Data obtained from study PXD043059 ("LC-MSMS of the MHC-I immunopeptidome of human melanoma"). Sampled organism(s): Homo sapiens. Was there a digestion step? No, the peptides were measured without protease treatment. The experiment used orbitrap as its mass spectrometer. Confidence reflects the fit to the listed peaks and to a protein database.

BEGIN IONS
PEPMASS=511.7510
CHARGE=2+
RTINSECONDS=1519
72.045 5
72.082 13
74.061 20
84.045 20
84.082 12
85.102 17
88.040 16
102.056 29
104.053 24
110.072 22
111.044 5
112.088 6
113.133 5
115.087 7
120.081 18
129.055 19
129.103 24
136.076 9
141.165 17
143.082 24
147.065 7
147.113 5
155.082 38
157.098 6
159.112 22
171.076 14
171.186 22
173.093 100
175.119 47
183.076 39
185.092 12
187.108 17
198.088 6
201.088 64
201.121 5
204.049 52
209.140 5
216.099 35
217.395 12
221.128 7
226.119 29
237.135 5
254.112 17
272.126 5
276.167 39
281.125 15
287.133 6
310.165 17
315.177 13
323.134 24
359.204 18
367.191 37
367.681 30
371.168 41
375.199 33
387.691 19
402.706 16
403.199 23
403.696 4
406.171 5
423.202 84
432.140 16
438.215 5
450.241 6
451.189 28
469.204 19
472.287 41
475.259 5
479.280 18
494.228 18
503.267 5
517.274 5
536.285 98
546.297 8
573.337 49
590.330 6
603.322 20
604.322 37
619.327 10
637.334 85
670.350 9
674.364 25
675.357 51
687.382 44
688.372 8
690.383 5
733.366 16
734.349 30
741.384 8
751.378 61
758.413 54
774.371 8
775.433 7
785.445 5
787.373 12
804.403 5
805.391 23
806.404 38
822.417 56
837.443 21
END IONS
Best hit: EAANTLM[+15.9949]TR
Reliability: 0.99
Also possible: n/a
Calculated mass: 1021.4862 Da; Mass error: +1.2 ppm; Intensity explained: 57%; Bonds covered: 7 of 8; Precursor neutral mass: 1021.487 Da; Order not shown by the fragments: E1-A2
Peaks accounted for: [(74.061, "imm. T"), (84.045, "imm. E-H2O"), (102.056, "a(1)"), (104.053, "imm. M"), (112.088, "imm. R-NH3"), (115.087, "int(AA-CO)"), (143.082, "int(AA)"), (173.093, "a(2)"), (175.119, "y(1)"), (183.076, "b(2)-H2O"), (198.088, "int(NT-H2O)"), (201.088, "b(2)"), (216.099, "int(NT)"), (254.112, "b(3)-H2O"), (272.126, "b(3)"), (276.167, "y(2)"), (287.133, "int(ANT)"), (310.165, "y(5)-H2O²⁺"), (359.204, "y(3)-CH4SO"), (367.191, "y(6)-H2O²⁺"), (367.681, "y(6)-NH3²⁺"), (402.706, "y(7)-H2O²⁺"), (403.199, "y(7)-NH3²⁺"), (423.202, "y(3)"), (469.204, "b(5)-H2O"), (472.287, "y(4)-CH4SO"), (536.285, "y(4)"), (573.337, "y(5)-CH4SO"), (619.327, "y(5)-H2O"), (637.334, "y(5)"), (687.382, "y(6)-CH4SO"), (733.366, "y(6)-H2O"), (734.349, "y(6)-NH3"), (751.378, "y(6)"), (758.413, "y(7)-CH4SO"), (804.403, "y(7)-H2O"), (805.391, "y(7)-NH3"), (822.417, "y(7)")]